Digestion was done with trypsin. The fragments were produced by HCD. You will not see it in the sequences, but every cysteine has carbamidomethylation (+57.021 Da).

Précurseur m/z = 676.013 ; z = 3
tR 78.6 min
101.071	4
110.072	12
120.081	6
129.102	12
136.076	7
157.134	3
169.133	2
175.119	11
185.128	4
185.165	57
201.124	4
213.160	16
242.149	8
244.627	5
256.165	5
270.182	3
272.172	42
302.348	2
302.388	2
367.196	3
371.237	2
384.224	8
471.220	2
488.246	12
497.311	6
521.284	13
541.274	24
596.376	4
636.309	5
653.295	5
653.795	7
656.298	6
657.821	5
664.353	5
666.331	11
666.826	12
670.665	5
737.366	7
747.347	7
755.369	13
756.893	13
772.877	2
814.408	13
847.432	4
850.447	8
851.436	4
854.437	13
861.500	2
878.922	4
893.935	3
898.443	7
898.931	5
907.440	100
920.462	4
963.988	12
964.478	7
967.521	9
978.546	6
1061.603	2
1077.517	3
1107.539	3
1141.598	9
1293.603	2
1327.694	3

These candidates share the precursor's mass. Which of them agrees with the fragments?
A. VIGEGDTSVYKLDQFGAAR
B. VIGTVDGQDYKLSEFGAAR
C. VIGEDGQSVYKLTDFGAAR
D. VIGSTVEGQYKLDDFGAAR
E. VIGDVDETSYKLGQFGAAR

Choice C (VIGEDGQSVYKLTDFGAAR). Matched ions (b and y): 8 for A, 11 for B, 16 for C, 8 for D and 7 for E.

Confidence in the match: very strong
Fragment annotation: 907.440 = y17++; 185.165 = a2; 213.160 = b2; 521.284 = y5; 814.408 = y15++; 756.893 = y14++; 963.988 = y18++; 175.119 = y1; 1141.598 = y10; 850.447 = y8; 737.366 = y7; 136.076 = immonium Y; 898.443 = y17-H2O++; 978.546 = y9; 120.081 = immonium F; 664.353 = y12++; 898.931 = y17-NH3++; 636.309 = y6; 101.071 = immonium Q; 878.922 = y16++; 270.182 = b3; 1327.694 = y12